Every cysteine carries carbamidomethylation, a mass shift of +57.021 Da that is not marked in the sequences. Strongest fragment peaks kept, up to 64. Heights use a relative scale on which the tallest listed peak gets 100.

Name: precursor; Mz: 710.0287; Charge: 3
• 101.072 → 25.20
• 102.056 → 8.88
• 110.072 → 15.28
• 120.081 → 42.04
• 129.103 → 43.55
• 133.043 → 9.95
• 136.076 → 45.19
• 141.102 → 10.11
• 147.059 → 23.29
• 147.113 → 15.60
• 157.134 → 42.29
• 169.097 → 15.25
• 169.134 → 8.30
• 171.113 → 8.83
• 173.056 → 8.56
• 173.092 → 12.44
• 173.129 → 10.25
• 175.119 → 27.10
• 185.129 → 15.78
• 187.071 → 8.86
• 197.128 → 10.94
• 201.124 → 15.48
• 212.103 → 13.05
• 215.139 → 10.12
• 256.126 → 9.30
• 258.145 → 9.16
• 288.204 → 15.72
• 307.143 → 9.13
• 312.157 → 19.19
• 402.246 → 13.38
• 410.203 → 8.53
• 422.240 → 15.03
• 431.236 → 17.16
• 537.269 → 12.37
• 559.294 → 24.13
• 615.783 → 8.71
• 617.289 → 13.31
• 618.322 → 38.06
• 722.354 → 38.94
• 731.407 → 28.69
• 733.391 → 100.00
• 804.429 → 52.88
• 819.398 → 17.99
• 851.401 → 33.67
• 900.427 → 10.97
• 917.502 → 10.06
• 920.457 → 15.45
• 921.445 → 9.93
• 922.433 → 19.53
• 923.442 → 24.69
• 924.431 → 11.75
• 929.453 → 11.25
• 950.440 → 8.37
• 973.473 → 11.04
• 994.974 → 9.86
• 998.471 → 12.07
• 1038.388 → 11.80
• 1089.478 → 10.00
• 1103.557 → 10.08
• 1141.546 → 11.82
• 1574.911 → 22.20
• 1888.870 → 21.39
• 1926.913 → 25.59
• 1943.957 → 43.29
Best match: AISQNNRDIEQQITDLNR
Assignment confidence: strong
Mods: none; Intensity explained: 23%; From protein: Uncharacterized protein (Tb06.30P15.360, Q586H9); Observed mass: 2127.064 Da; Residues the ladder does not order: A1-I2, S3-Q12, T14-D15
What each peak is: 101.072 -> imm(Q), 102.056 -> imm(E), 157.134 -> a2, 175.119 -> y1, 185.129 -> b2, 402.246 -> y3, 618.322 -> y5, 731.407 -> y6, 920.457 -> b16++, 1926.913 -> y16-NH3, 1943.957 -> y16

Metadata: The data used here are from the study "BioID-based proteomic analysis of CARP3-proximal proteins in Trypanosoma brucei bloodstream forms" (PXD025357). Derived from Trypanosoma brucei. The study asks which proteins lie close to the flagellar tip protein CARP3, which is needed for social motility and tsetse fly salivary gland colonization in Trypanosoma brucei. The sample: material: cells; time: bloodstream form. The peptides result from digestion with trypsin. Which instrument? Q Exactive. Fragments with a clear isotope pattern were recalculated as singly charged ions.